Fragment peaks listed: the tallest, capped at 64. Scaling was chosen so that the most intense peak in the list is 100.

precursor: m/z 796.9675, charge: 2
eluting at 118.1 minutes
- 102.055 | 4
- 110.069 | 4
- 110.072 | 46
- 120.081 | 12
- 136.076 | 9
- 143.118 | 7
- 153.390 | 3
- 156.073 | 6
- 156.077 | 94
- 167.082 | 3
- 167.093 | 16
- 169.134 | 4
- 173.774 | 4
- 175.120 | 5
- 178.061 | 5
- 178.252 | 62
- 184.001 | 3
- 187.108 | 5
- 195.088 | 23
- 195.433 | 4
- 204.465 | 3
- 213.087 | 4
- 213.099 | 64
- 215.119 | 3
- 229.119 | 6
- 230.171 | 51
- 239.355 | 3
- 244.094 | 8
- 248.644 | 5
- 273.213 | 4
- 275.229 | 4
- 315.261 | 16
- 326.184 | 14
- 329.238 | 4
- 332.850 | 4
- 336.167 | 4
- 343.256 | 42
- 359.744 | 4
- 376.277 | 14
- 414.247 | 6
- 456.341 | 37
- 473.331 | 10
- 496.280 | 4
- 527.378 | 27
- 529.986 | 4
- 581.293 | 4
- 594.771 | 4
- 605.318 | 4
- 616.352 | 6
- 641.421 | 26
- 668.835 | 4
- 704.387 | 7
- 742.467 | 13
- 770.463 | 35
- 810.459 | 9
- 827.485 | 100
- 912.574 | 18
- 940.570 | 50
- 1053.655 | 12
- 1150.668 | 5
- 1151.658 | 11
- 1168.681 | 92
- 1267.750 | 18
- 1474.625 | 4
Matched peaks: [(827.49, "b6"), (156.08, "y1"), (1168.68, "b9"), (213.10, "y2"), (230.17, "tag ion"), (940.57, "b7"), (110.07, "Imm-H"), (343.26, "b1"), (456.34, "b2"), (770.46, "b5"), (527.38, "b3"), (641.42, "b4"), (195.09, "y2-H2O"), (912.57, "a7"), (1267.75, "b10"), (315.26, "a1"), (326.18, "y3"), (742.47, "a5"), (1053.66, "b8"), (1151.66, "b9-NH3"), (810.46, "b6-NH3"), (244.09, "internal NE"), (229.12, "internal LD"), (1150.67, "b9-H2O"), (102.06, "Imm-E")]
Putative peptide: (+229.16)-ILANEGILDVLGH
Certainty: confident, 99%
PTMs: a TMT 6/10/11-plex tag on the N-terminus
Monoisotopic mass: 1591.9136 Da
Intensity explained: 76%
Bond coverage: 12 of 12
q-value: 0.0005
Species: Desulfitobacterium hafniense
Neutral mass: 1591.920 Da
Cleavage: one end was not made by the enzyme

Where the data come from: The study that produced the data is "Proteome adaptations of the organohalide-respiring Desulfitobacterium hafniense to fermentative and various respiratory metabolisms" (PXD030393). The sample comes from Desulfitobacterium hafniense DCB-2. Sample details: strain: DCB-2; material: cells; extract: OFF-Gel peptide fraction; fraction: 01. Protease: trypsin. Acquired on Orbitrap Fusion Lumos with HCD.